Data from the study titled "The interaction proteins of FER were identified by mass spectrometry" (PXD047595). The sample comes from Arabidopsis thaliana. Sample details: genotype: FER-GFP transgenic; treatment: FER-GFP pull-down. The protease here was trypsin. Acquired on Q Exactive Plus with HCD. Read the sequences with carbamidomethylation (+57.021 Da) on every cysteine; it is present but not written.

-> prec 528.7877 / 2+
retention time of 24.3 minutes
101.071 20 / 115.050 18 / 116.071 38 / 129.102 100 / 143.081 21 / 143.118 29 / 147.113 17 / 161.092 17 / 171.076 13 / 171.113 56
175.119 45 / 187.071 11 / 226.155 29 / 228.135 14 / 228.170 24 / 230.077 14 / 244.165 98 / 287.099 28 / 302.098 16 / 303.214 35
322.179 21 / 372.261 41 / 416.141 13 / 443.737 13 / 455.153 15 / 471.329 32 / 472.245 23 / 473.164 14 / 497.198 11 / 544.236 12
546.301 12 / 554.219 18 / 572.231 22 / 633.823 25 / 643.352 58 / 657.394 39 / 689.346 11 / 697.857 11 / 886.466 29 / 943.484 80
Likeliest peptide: LGGGDGEVKPK
ID confidence: 99%
Close rivals: none
Mods: none
Formula: C45H77N13O16
Precursor error: -0.3 ppm
Share of listed intensity explained: 62%
Precursor neutral mass: 1055.561 Da
Stretches of unproven order: G4-D5, G6-E7
Matched peaks: [(129.102, "y1-H2O"), (244.165, "y2"), (943.484, "y10"), (171.113, "b2"), (372.261, "y3"), (657.394, "y6"), (471.329, "y4"), (226.155, "y2-H2O"), (143.118, "a2"), (886.466, "y9"), (287.099, "internal GGGD"), (228.170, "internal VK"), (472.245, "y10 2+"), (115.050, "internal GG"), (147.113, "y1"), (302.098, "internal DGE"), (228.135, "b3"), (230.077, "internal GGD"), (443.737, "y9 2+"), (187.071, "internal GE")]